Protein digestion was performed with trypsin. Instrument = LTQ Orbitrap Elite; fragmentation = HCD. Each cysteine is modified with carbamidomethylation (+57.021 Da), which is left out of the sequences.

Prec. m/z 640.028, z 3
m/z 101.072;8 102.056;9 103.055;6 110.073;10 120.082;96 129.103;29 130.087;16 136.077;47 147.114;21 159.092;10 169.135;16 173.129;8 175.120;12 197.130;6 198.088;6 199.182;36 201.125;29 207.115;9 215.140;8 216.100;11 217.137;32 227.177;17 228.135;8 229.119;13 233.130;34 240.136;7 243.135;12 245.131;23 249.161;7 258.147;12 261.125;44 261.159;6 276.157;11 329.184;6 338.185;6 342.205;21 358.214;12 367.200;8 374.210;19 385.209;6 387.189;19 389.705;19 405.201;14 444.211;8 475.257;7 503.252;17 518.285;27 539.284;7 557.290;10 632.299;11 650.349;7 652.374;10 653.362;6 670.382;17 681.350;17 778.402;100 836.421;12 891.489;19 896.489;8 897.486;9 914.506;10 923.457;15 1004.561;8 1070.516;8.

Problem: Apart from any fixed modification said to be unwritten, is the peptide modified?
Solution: The answer is no.

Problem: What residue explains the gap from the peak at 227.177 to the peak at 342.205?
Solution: Between the peaks lies a gap of 115.028, matching aspartate (D), for which the residue mass is 115.027.

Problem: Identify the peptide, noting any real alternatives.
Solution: LLDINTPFILPYLEEK
Posterior probability: 0.99

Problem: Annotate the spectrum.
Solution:
Imm-E 102.056
Imm-F 120.082
y(1)-H2O+ 129.103
y(1)-NH3+ 130.087
Imm-Y 136.077
y(1)+ 147.114
int(NT-H2O) 198.088
a(2)+ 199.182
int(LD-CO) 201.125
int(LE-CO) 215.140
int(NT) 216.100
int(PF-CO) 217.137
b(2)+ 227.177
int(IN) 228.135
int(LD) 229.119
int(PY-CO) 233.130
int(LE) 243.135
int(PF) 245.131
y(2)-H2O+ 258.147
int(PY) 261.125
int(FI) 261.159
y(2)+ 276.157
int(INT) 329.184
b(3)+ 342.205
int(PFI) 358.214
int(LPY) 374.210
y(3)-H2O+ 387.189
y(6)++ 389.705
y(3)+ 405.201
int(DINT) 444.211
int(PYLE) 503.252
y(4)+ 518.285
int(PYLEE) 632.299
b(6)-H2O+ 652.374
b(6)+ 670.382
y(5)+ 681.350
y(6)+ 778.402
y(7)+ 891.489
b(8)-H2O+ 896.489
b(8)-NH3+ 897.486
b(8)+ 914.506

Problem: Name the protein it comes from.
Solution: Uncharacterized protein (CAALFM_C105660CA, A0A1D8PDK7), residues 1095 to 1110.

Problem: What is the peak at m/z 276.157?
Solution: The signal at m/z 276.157 corresponds to y(2)+, namely the last 2 residues (EK), charge 1+.

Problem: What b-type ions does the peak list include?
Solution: b2, b3, b6 and b8.